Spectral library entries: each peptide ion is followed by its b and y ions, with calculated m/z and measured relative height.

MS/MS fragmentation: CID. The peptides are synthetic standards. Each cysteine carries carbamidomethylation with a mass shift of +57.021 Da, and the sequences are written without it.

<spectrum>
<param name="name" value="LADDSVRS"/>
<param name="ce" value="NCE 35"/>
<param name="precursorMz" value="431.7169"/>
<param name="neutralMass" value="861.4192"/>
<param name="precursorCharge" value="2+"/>
<ms2>
  <pt x="185.128" height="32" label="b2"/>
  <pt x="262.151" height="6" label="y2"/>
  <pt x="300.155" height="9" label="b3"/>
  <pt x="339.656" height="2" label="y6^2"/>
  <pt x="361.219" height="6" label="y3"/>
  <pt x="375.175" height="1" label="y7^2"/>
  <pt x="379.196" height="26" label="b7^2"/>
  <pt x="415.182" height="9" label="b4"/>
  <pt x="448.251" height="11" label="y4"/>
  <pt x="502.214" height="3" label="b5"/>
  <pt x="563.278" height="13" label="y5"/>
  <pt x="601.283" height="2" label="b6"/>
  <pt x="678.305" height="100" label="y6"/>
  <pt x="749.342" height="14" label="y7"/>
  <pt x="757.384" height="2" label="b7"/>
</ms2>
</spectrum>

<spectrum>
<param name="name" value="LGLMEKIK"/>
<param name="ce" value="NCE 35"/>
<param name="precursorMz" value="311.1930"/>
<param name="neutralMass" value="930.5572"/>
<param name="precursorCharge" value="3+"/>
<ms2>
  <pt x="147.113" height="2" label="y1"/>
  <pt x="171.113" height="5" label="b2"/>
  <pt x="260.197" height="1" label="y2"/>
  <pt x="284.197" height="1" label="b3"/>
  <pt x="324.691" height="5" label="y5^2"/>
  <pt x="336.691" height="2" label="b6^2"/>
  <pt x="381.233" height="19" label="y6^2"/>
  <pt x="388.292" height="2" label="y3"/>
  <pt x="409.744" height="100" label="y7^2"/>
  <pt x="415.237" height="3" label="b4"/>
  <pt x="517.334" height="4" label="y4"/>
  <pt x="544.280" height="1" label="b5"/>
  <pt x="648.375" height="1" label="y5"/>
</ms2>
</spectrum>

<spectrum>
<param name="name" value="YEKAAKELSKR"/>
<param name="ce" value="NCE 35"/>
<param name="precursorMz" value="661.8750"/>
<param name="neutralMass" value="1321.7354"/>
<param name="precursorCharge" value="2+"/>
<ms2>
  <pt x="293.113" height="4" label="b2"/>
  <pt x="390.246" height="4" label="y3"/>
  <pt x="421.208" height="6" label="b3"/>
  <pt x="451.775" height="11" label="y8^2"/>
  <pt x="492.245" height="18" label="b4"/>
  <pt x="503.330" height="17" label="y4"/>
  <pt x="515.822" height="100" label="y9^2"/>
  <pt x="563.282" height="12" label="b5"/>
  <pt x="574.819" height="4" label="b10^2"/>
  <pt x="580.343" height="18" label="y10^2"/>
  <pt x="632.373" height="35" label="y5"/>
  <pt x="691.377" height="4" label="b6"/>
  <pt x="760.468" height="39" label="y6"/>
  <pt x="820.420" height="7" label="b7"/>
  <pt x="831.505" height="48" label="y7"/>
  <pt x="902.542" height="53" label="y8"/>
  <pt x="933.504" height="6" label="b8"/>
  <pt x="1020.536" height="4" label="b9"/>
  <pt x="1030.637" height="7" label="y9"/>
  <pt x="1148.631" height="20" label="b10"/>
</ms2>
</spectrum>

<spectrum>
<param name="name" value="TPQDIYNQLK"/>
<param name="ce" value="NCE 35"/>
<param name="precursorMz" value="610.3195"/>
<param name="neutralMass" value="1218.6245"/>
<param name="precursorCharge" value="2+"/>
<ms2>
  <pt x="199.108" height="3" label="b2"/>
  <pt x="260.197" height="4" label="y2"/>
  <pt x="327.166" height="2" label="b3"/>
  <pt x="388.255" height="4" label="y3"/>
  <pt x="389.727" height="2" label="y6^2"/>
  <pt x="442.193" height="16" label="b4"/>
  <pt x="502.298" height="93" label="y4"/>
  <pt x="511.269" height="19" label="y8^2"/>
  <pt x="555.277" height="19" label="b5"/>
  <pt x="559.796" height="100" label="y9^2"/>
  <pt x="665.362" height="64" label="y5"/>
  <pt x="718.341" height="6" label="b6"/>
  <pt x="778.446" height="27" label="y6"/>
  <pt x="832.384" height="2" label="b7"/>
  <pt x="893.473" height="43" label="y7"/>
  <pt x="960.442" height="4" label="b8"/>
  <pt x="1021.531" height="26" label="y8"/>
  <pt x="1073.526" height="5" label="b9"/>
  <pt x="1118.584" height="1" label="y9"/>
</ms2>
</spectrum>

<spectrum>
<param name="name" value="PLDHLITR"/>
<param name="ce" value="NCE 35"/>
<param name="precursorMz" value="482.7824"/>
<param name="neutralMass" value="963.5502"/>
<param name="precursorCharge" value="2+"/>
<ms2>
  <pt x="175.119" height="6" label="y1"/>
  <pt x="211.144" height="15" label="b2"/>
  <pt x="276.167" height="12" label="y2"/>
  <pt x="320.200" height="13" label="y5^2"/>
  <pt x="326.171" height="30" label="b3"/>
  <pt x="377.714" height="35" label="y6^2"/>
  <pt x="389.251" height="31" label="y3"/>
  <pt x="395.727" height="2" label="b7^2"/>
  <pt x="434.256" height="38" label="y7^2"/>
  <pt x="463.230" height="11" label="b4"/>
  <pt x="502.335" height="35" label="y4"/>
  <pt x="576.314" height="19" label="b5"/>
  <pt x="639.394" height="54" label="y5"/>
  <pt x="689.398" height="10" label="b6"/>
  <pt x="754.421" height="100" label="y6"/>
  <pt x="790.446" height="5" label="b7"/>
  <pt x="867.505" height="13" label="y7"/>
</ms2>
</spectrum>

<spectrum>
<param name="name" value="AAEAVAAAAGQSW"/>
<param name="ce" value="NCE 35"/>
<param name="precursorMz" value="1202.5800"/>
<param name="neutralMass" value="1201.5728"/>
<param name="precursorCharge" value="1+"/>
<ms2>
  <pt x="442.230" height="2" label="b5"/>
  <pt x="513.267" height="5" label="b6"/>
  <pt x="584.304" height="17" label="b7"/>
  <pt x="619.283" height="11" label="y6"/>
  <pt x="655.341" height="48" label="b8"/>
  <pt x="690.321" height="7" label="y7"/>
  <pt x="726.378" height="57" label="b9"/>
  <pt x="761.358" height="11" label="y8"/>
  <pt x="783.400" height="27" label="b10"/>
  <pt x="860.426" height="2" label="y9"/>
  <pt x="911.458" height="38" label="b11"/>
  <pt x="931.463" height="2" label="y10"/>
  <pt x="998.490" height="100" label="b12"/>
  <pt x="1060.506" height="2" label="y11"/>
</ms2>
</spectrum>

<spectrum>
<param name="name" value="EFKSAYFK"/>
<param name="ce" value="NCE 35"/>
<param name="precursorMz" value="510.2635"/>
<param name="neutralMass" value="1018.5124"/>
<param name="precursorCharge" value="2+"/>
<ms2>
  <pt x="147.113" height="2" label="y1"/>
  <pt x="277.118" height="4" label="b2"/>
  <pt x="294.181" height="8" label="y2"/>
  <pt x="363.676" height="1" label="b6^2"/>
  <pt x="372.208" height="8" label="y6^2"/>
  <pt x="405.213" height="1" label="b3"/>
  <pt x="437.211" height="1" label="b7^2"/>
  <pt x="445.742" height="100" label="y7^2"/>
  <pt x="457.245" height="6" label="y3"/>
  <pt x="492.245" height="24" label="b4"/>
  <pt x="528.282" height="7" label="y4"/>
  <pt x="615.314" height="42" label="y5"/>
  <pt x="726.346" height="2" label="b6"/>
  <pt x="743.409" height="21" label="y6"/>
  <pt x="873.414" height="7" label="b7"/>
</ms2>
</spectrum>

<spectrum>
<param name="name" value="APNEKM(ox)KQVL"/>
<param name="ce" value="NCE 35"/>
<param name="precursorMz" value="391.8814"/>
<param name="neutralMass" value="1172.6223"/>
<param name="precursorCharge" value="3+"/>
<ms2>
  <pt x="132.102" height="7" label="y1"/>
  <pt x="169.097" height="6" label="b2"/>
  <pt x="317.683" height="1" label="y5^2"/>
  <pt x="381.731" height="1" label="y6^2"/>
  <pt x="446.252" height="1" label="y7^2"/>
  <pt x="472.237" height="6" label="b8^2"/>
  <pt x="487.324" height="3" label="y4"/>
  <pt x="503.273" height="44" label="y8^2"/>
  <pt x="521.771" height="53" label="b9^2"/>
  <pt x="551.800" height="100" label="y9^2"/>
</ms2>
</spectrum>

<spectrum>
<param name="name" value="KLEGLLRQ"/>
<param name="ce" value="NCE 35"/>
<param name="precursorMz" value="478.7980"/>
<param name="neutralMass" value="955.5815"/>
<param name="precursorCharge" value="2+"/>
<ms2>
  <pt x="147.076" height="7" label="y1"/>
  <pt x="214.629" height="3" label="b4^2"/>
  <pt x="242.186" height="10" label="b2"/>
  <pt x="303.178" height="7" label="y2"/>
  <pt x="358.208" height="3" label="y6^2"/>
  <pt x="371.229" height="11" label="b3"/>
  <pt x="405.763" height="33" label="b7^2"/>
  <pt x="414.751" height="28" label="y7^2"/>
  <pt x="416.262" height="16" label="y3"/>
  <pt x="428.250" height="5" label="b4"/>
  <pt x="529.346" height="8" label="y4"/>
  <pt x="541.334" height="7" label="b5"/>
  <pt x="586.367" height="49" label="y5"/>
  <pt x="654.419" height="3" label="b6"/>
  <pt x="715.410" height="100" label="y6"/>
  <pt x="810.520" height="15" label="b7"/>
  <pt x="828.494" height="74" label="y7"/>
</ms2>
</spectrum>